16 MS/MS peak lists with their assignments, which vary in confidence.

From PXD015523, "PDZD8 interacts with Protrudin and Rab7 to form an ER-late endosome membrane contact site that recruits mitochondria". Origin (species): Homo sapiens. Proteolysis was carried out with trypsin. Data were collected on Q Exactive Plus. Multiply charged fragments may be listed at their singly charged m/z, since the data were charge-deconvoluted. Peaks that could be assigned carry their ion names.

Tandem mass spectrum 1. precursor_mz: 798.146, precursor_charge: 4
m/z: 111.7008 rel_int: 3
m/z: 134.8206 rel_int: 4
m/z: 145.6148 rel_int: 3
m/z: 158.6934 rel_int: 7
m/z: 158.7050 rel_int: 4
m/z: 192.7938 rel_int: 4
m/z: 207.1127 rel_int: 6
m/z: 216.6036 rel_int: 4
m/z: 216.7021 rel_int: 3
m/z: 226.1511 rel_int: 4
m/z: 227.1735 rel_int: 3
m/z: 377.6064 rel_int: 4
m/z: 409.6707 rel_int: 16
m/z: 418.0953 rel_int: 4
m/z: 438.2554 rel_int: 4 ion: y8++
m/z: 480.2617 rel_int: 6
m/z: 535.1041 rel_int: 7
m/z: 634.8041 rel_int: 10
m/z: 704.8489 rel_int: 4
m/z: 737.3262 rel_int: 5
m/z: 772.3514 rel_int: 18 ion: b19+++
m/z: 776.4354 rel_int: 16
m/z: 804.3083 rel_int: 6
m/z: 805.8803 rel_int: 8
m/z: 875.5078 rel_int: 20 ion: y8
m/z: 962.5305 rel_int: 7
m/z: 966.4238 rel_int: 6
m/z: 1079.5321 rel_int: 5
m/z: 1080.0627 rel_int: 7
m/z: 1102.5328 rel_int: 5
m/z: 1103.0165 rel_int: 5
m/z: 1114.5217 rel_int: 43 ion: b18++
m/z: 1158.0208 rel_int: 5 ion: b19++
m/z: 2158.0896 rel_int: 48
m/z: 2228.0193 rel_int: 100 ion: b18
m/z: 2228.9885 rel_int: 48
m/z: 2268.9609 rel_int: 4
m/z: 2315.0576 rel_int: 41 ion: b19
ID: VTNELYTVMKTYHM(+15.99)YHAESISAESKLK
Confidence in the match: 25%
Not ruled out: VTNELYTVM(+15.99)KTYHMYHAESISAESKLK [25%]
Too few site-determining ions to place the modification firmly.
Precursor neutral mass: 3188.555 Da

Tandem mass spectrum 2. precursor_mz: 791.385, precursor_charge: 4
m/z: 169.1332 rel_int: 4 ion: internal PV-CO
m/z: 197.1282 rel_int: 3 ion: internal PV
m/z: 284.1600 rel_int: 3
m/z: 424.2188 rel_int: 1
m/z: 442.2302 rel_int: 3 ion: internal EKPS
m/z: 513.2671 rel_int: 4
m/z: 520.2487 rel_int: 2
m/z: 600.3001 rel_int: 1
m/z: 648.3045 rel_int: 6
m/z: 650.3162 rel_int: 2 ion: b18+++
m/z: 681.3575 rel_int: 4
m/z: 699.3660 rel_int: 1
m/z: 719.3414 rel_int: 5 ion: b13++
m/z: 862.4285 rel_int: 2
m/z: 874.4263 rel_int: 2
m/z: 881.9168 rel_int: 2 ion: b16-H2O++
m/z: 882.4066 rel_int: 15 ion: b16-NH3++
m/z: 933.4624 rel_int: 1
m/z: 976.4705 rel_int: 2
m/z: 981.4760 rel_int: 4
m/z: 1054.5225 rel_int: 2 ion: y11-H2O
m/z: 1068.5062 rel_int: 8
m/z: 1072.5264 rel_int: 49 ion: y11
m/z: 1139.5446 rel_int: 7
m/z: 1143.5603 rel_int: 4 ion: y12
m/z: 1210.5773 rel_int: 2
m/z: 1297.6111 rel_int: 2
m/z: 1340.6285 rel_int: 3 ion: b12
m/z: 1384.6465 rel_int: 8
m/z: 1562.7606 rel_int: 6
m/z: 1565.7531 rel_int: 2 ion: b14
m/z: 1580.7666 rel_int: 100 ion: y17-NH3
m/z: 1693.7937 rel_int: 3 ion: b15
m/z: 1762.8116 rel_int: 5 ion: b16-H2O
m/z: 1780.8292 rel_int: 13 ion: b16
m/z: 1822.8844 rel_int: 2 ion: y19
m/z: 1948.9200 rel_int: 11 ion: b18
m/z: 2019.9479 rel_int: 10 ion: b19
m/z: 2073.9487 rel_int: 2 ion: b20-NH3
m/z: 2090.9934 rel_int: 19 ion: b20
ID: (+42.01)-MEEGGRDKAPVQPQQSPAAAPGGTDEKPSGK
Confidence in the match: 90%
PTMs: acetylation on the N-terminus
Molecular formula: C131H212N40O49S
Protein's organism: Homo sapiens
Precursor neutral mass: 3161.511 Da

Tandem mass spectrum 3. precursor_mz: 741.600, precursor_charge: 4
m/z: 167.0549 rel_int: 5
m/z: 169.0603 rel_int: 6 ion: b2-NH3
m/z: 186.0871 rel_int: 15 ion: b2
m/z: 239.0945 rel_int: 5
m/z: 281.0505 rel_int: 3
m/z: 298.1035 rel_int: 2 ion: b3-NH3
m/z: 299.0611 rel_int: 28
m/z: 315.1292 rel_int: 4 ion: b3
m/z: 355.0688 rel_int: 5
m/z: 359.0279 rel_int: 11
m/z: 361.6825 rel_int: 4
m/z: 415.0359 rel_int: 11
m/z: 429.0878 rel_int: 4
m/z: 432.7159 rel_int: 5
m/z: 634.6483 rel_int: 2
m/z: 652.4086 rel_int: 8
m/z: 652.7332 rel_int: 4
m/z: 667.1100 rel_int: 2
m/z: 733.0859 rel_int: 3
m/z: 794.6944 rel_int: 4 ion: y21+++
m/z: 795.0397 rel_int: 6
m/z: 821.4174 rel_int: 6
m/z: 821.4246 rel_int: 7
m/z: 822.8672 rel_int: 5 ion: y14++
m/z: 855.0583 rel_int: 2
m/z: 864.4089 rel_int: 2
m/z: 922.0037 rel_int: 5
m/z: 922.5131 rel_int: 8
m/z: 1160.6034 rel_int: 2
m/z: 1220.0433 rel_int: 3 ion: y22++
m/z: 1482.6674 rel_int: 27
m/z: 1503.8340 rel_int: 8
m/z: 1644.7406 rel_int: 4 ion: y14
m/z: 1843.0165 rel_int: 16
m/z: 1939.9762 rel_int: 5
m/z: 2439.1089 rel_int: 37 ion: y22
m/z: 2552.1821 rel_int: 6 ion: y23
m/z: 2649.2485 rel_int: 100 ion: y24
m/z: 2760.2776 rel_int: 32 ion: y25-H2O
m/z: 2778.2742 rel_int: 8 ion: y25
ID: GQEPLGPGALHFDLRDDDDAEEEGPKR
Confidence in the match: 60%
Precursor neutral mass: 2962.371 Da

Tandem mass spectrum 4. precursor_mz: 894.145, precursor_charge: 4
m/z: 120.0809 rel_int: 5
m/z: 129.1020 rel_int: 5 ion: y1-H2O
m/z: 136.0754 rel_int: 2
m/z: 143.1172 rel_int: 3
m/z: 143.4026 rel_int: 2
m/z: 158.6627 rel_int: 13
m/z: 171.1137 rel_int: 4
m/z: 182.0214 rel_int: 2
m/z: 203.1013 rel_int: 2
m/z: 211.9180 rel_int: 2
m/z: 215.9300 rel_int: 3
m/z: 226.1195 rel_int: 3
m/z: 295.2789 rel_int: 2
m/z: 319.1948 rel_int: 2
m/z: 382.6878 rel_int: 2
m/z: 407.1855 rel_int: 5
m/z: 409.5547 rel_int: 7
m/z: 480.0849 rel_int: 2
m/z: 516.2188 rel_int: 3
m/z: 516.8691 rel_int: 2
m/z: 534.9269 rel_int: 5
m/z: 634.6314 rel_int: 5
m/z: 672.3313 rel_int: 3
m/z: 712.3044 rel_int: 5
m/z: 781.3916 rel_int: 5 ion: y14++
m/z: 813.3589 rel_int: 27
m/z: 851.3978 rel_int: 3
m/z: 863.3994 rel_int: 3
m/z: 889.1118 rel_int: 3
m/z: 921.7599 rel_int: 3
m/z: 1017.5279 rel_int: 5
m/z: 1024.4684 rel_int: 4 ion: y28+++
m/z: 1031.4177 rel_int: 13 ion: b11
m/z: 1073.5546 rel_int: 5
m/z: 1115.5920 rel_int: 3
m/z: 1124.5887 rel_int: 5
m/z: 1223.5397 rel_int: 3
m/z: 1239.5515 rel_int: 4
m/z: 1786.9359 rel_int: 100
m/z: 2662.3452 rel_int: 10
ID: ESSQADAAEAAREDHEDAEDLETKPTVDSEAEK
Confidence in the match: 60%
Precursor neutral mass: 3572.551 Da

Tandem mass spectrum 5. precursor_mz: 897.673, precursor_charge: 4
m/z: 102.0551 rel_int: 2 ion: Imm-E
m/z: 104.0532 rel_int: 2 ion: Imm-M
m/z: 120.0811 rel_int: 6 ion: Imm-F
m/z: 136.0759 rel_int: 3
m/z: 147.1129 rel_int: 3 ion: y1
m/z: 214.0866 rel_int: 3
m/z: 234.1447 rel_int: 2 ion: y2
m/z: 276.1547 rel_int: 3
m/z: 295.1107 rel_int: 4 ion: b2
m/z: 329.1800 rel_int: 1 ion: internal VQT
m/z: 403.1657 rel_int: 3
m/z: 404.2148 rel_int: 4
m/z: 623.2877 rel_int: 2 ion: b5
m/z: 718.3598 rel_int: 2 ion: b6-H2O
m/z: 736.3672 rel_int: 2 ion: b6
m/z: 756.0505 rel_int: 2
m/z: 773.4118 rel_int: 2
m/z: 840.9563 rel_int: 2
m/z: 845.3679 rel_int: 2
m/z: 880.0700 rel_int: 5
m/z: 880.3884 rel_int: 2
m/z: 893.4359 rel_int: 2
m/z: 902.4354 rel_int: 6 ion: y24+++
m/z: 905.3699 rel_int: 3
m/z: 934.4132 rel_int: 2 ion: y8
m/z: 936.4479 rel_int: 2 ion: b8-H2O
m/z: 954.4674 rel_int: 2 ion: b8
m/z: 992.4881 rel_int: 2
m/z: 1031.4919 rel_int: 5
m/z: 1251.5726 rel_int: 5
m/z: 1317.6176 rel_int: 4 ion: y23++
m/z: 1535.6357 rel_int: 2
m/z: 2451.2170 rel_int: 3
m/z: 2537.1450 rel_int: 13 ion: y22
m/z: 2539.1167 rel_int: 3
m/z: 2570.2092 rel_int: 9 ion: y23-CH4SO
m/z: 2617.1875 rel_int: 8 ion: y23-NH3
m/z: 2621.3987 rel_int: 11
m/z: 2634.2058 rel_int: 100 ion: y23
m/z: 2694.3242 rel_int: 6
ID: FM(+15.99)VQTIFAPPNTSDM(+15.99)EAVWKEAKPDELMDSK
Confidence in the match: 85%
PTMs: oxidation on M2 and oxidation on M15
Molecular formula: C158H243N37O52S3
Protein's organism: Homo sapiens
Precursor neutral mass: 3586.663 Da

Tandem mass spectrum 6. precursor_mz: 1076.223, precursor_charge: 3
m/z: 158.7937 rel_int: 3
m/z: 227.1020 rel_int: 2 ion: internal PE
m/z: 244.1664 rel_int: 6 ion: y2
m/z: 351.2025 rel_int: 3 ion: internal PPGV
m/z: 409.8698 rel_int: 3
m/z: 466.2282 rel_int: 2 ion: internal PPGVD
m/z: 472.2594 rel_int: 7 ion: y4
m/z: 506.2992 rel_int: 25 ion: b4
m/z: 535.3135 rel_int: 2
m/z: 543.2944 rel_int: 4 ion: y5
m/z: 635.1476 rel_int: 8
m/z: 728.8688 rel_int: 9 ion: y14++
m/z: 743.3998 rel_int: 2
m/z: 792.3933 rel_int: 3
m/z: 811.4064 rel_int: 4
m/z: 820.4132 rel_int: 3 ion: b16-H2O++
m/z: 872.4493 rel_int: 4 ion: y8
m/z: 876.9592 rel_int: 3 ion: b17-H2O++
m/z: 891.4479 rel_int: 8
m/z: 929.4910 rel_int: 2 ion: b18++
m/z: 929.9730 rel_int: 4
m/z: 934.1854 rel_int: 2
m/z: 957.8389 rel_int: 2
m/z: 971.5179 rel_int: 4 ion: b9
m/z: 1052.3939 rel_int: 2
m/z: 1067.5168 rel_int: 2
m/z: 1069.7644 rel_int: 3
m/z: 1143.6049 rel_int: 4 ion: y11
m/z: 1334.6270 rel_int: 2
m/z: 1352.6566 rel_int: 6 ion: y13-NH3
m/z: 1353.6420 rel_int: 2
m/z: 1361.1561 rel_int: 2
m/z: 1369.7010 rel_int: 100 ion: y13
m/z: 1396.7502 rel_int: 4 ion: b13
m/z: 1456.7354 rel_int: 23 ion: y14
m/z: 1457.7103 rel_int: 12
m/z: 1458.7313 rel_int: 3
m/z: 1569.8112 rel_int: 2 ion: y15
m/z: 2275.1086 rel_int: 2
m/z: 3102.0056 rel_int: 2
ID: KYTLPPGVDPTQVSSSLSPEGTLTVEAPMPK
Confidence in the match: 90%
PTMs: none
Molecular formula: C143H232N34O48S
Protein's organism: Homo sapiens
Precursor neutral mass: 3225.647 Da

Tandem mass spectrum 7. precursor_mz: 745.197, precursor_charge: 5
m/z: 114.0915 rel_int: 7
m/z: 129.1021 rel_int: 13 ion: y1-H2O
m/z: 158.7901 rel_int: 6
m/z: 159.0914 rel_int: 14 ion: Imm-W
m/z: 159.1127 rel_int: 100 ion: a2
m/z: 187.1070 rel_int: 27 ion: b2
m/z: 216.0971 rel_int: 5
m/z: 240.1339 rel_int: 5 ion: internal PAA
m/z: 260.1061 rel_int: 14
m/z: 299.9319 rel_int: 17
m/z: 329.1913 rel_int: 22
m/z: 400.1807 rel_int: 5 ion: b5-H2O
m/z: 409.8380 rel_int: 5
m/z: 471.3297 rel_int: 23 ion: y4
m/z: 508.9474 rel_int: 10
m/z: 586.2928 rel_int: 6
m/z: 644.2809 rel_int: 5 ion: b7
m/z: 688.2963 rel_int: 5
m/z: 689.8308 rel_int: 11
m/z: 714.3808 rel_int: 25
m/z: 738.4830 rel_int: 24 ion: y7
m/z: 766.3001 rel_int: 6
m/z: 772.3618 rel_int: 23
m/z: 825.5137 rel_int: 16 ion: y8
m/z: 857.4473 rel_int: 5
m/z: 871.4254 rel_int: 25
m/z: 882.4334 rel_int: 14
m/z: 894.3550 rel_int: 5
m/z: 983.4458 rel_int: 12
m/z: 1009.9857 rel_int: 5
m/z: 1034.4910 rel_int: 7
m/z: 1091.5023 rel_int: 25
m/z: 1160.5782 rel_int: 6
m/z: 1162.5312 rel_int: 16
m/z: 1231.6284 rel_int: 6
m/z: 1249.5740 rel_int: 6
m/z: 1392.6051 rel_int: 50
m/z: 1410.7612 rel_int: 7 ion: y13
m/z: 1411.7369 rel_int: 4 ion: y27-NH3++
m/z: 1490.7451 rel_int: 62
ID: SVSGSPEPAAKKPPAPPSPVQSQSPSTNWSPAVPVKK
Confidence in the match: 60%
Precursor neutral mass: 3720.949 Da

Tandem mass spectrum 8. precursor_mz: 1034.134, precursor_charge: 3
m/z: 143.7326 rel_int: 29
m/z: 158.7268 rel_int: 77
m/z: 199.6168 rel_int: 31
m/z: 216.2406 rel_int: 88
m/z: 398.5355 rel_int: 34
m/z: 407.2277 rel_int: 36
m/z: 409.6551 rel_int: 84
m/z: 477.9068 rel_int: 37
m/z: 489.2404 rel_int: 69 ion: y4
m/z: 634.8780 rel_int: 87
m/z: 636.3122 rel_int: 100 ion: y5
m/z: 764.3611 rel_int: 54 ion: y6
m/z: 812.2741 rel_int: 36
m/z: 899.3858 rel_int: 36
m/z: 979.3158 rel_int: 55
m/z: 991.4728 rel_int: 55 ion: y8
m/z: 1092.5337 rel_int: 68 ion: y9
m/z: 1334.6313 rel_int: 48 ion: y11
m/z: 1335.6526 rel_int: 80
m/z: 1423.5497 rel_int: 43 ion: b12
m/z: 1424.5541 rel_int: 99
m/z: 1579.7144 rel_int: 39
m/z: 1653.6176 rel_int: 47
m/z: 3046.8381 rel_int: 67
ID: AHVYC(+57.02)EGNDVYDVMLNQTNLQFNNNK
Confidence in the match: 60%
Precursor neutral mass: 3099.380 Da

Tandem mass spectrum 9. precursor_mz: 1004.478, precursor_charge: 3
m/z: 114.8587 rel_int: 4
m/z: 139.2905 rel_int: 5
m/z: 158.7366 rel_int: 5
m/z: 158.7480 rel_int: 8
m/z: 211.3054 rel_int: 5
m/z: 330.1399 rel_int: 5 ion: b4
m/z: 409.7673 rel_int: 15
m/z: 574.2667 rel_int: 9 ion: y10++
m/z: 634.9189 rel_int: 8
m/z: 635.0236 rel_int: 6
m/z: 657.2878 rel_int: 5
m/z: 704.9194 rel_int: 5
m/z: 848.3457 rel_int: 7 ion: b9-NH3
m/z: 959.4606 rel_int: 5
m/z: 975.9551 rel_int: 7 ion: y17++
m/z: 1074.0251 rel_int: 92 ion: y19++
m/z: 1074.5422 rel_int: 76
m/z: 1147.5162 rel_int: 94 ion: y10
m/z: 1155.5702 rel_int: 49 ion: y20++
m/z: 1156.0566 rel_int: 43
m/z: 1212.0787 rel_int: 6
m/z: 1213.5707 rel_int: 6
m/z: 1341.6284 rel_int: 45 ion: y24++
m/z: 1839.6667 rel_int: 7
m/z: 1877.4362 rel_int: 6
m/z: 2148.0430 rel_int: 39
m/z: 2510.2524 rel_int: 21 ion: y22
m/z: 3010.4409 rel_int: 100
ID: GSGQGDSLYPVGYLDKQVPDTSVQETDR
Confidence in the match: 60%
Precursor neutral mass: 3010.412 Da

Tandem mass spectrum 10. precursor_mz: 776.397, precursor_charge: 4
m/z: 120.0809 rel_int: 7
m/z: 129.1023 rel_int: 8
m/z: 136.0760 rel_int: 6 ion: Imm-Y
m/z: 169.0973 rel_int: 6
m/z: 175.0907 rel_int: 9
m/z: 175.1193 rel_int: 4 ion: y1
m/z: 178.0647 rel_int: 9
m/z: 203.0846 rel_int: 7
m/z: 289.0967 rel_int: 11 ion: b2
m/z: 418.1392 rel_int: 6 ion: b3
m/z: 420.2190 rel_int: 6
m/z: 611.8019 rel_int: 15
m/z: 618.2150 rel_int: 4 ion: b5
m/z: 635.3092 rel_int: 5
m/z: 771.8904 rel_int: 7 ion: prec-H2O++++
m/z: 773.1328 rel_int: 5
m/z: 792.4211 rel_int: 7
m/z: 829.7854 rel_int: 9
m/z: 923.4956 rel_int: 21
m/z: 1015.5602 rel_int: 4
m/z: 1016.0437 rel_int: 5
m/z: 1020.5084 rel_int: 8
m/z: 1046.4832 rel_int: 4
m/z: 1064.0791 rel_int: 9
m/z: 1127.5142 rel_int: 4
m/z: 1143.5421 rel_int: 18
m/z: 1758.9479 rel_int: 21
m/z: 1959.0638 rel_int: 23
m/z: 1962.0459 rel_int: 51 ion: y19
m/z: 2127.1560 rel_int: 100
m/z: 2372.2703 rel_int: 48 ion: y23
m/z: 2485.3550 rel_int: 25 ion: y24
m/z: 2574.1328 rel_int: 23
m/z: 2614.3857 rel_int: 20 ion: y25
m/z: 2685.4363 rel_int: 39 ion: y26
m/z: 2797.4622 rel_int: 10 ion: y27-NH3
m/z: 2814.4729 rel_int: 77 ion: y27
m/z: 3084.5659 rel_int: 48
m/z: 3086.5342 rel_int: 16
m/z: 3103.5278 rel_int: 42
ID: C(+57.02)QEAEIGPQKPDSAVYLNSGSSLLGGLRR
Confidence in the match: 90%
PTMs: carbamidomethylation on C1
Molecular formula: C131H216N40O45S
Protein's organism: Homo sapiens
Precursor neutral mass: 3101.559 Da

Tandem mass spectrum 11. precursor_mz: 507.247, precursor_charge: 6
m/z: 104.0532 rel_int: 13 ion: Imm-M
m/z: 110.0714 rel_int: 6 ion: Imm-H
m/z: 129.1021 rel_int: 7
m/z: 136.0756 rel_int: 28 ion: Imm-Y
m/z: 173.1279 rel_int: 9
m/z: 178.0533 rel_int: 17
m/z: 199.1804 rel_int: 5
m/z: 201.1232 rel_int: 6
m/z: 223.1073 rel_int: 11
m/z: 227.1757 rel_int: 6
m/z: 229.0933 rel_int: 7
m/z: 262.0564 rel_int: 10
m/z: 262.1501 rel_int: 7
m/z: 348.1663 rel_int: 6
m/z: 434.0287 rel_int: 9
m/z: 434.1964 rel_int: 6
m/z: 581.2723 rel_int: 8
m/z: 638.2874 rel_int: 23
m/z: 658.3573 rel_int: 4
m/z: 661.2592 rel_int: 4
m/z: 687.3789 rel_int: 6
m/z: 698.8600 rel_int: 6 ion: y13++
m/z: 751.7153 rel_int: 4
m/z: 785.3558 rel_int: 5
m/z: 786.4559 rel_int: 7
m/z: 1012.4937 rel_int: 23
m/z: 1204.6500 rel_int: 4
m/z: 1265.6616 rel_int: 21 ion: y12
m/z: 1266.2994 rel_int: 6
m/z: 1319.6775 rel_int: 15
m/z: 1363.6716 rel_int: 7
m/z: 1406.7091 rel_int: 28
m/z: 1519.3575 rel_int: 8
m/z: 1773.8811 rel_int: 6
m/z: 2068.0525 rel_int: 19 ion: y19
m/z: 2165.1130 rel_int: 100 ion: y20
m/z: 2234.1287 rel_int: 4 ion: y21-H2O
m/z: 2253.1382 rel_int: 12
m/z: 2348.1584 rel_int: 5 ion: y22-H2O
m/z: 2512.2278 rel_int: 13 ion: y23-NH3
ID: AGMSYYNSPGLHVQHMGTSHGITRPSPR
Confidence in the match: 60%
Precursor neutral mass: 3037.438 Da

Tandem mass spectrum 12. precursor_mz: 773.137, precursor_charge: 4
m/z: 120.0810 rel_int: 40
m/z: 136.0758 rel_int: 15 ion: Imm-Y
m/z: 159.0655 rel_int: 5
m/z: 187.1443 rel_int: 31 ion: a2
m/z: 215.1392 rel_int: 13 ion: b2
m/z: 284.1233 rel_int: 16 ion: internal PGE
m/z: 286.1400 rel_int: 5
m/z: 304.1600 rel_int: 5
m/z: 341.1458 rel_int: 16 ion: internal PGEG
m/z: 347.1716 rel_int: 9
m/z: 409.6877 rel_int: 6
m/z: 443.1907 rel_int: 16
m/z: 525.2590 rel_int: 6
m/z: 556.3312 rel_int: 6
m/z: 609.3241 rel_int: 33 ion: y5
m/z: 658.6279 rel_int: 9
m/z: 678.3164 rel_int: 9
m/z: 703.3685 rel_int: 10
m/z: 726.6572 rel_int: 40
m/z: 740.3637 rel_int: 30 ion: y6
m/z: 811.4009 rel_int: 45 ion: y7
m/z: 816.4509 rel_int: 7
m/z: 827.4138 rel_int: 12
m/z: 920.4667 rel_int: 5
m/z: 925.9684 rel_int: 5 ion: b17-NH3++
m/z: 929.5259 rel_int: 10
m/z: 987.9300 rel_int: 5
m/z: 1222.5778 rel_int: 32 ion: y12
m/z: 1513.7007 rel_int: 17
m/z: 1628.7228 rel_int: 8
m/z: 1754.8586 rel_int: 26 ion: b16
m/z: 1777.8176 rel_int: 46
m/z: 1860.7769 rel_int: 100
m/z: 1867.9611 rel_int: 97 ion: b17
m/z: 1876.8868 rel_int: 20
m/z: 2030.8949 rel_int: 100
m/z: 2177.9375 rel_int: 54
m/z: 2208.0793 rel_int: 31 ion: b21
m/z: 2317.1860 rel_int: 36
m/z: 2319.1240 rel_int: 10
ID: TLTSQDDKPLNYGHALLPGEGAAMAEYVK
Confidence in the match: 90%
PTMs: none
Molecular formula: C136H213N35O45S
Protein's organism: Homo sapiens
Precursor neutral mass: 3088.519 Da

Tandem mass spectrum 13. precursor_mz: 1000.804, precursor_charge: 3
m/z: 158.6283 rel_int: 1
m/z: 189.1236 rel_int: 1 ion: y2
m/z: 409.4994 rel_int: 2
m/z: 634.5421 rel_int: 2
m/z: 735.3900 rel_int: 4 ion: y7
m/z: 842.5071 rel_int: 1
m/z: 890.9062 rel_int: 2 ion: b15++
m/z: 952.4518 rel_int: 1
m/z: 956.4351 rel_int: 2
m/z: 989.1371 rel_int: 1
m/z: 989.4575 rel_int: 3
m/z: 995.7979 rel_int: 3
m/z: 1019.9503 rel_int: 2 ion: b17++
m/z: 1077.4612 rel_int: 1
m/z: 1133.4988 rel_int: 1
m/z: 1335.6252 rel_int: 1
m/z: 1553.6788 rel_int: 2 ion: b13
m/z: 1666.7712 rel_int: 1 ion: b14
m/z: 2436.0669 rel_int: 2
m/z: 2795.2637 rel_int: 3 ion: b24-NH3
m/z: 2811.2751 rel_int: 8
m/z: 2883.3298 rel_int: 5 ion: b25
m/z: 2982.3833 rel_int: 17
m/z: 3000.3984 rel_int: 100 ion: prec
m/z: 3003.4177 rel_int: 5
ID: TEENKIQHNGNC(+57.02)QLNEENLSTKTEAV
Confidence in the match: 90%
PTMs: carbamidomethylation on C12
Molecular formula: C121H198N38O49S
Protein's organism: Homo sapiens
Precursor neutral mass: 2999.390 Da

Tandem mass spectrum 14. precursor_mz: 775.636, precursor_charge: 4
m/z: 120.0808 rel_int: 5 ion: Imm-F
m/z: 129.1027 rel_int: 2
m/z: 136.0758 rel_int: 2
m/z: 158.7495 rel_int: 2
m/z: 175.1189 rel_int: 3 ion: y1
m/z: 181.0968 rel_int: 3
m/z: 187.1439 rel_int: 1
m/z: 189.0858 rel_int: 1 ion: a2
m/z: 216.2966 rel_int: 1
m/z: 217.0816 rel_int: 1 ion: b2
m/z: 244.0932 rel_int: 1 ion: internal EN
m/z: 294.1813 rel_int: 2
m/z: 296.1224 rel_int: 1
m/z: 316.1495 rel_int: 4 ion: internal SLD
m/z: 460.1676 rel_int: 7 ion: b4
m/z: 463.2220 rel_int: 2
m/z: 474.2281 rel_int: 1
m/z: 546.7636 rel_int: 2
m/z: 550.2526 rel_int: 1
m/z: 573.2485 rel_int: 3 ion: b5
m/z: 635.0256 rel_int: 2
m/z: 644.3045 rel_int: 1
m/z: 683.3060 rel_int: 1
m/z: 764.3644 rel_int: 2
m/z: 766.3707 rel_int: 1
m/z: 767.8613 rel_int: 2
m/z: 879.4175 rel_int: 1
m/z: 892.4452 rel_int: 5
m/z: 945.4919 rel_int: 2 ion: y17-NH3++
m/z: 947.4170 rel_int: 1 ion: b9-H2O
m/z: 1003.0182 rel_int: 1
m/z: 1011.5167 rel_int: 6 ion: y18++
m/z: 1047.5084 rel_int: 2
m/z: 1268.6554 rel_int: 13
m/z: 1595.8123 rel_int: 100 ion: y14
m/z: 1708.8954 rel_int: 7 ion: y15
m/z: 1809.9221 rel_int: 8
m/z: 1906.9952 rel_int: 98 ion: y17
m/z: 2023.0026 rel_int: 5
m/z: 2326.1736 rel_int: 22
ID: SENEIASFSLDPTLPSVESQHQITEGKR
Confidence in the match: 90%
PTMs: none
Molecular formula: C132H211N37O49
Protein's organism: Homo sapiens
Precursor neutral mass: 3098.515 Da

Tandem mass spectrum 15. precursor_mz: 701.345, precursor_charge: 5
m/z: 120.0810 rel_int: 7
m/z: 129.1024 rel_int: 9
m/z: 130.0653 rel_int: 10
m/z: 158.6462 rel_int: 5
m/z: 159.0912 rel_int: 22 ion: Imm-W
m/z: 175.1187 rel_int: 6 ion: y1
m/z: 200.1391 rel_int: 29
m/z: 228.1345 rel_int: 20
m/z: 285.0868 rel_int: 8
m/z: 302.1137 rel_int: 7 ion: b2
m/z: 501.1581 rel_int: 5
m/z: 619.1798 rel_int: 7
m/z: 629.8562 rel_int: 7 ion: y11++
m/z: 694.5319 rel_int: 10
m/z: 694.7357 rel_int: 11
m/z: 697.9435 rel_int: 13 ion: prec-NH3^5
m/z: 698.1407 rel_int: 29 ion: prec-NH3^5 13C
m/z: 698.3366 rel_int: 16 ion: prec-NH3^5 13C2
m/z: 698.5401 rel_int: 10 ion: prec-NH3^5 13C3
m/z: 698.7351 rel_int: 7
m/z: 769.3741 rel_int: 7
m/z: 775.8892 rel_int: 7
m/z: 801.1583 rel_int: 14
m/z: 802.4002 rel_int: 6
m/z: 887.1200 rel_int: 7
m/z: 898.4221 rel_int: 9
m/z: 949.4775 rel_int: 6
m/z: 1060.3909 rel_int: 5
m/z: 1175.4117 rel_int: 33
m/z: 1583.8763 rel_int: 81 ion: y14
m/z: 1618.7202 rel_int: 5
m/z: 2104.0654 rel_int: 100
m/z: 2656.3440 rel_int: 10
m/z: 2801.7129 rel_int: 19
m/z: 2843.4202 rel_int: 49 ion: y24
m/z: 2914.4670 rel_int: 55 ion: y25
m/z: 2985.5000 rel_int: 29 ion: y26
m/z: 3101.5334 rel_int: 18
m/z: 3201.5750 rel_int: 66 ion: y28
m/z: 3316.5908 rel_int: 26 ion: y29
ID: WDTDAAWGMDRVEEKEPEVTISSIRPISER
Confidence in the match: 90%
PTMs: none
Molecular formula: C151H236N42O52S
Protein's organism: Homo sapiens
Precursor neutral mass: 3501.689 Da

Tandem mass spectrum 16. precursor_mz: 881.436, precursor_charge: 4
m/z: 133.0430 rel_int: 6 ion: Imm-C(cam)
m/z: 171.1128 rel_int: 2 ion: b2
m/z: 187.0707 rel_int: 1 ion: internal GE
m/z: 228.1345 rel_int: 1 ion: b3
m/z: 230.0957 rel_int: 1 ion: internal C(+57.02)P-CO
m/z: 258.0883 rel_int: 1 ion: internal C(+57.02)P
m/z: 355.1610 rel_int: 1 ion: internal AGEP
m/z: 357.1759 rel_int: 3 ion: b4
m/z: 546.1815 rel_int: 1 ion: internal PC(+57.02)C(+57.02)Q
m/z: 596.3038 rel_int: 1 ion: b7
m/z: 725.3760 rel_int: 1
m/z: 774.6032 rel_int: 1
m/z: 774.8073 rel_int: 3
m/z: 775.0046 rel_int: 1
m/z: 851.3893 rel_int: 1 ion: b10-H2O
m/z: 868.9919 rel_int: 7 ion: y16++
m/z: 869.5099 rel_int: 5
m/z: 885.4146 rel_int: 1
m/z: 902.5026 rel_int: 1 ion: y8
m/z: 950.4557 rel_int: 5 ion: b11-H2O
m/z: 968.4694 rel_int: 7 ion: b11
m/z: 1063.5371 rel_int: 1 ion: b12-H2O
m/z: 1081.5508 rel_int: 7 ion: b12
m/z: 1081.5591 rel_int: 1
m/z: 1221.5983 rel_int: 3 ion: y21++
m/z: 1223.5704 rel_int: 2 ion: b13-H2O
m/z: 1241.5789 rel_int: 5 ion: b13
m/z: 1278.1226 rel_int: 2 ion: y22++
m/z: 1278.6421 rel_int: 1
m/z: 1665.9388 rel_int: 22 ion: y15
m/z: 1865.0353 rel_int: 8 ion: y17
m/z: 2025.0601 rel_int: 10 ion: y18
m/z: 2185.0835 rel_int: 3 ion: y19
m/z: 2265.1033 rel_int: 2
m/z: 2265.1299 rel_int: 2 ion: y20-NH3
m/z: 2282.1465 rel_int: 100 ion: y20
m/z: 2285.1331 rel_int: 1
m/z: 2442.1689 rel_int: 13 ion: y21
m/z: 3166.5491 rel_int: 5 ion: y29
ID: VAGEPAADGTVLC(+57.02)PC(+57.02)C(+57.02)QAPTRPQALSTNLQLAR
Confidence in the match: 90%
PTMs: carbamidomethylation on C13, carbamidomethylation on C15 and carbamidomethylation on C16
Molecular formula: C146H244N46O49S3
Protein's organism: Homo sapiens
Precursor neutral mass: 3521.715 Da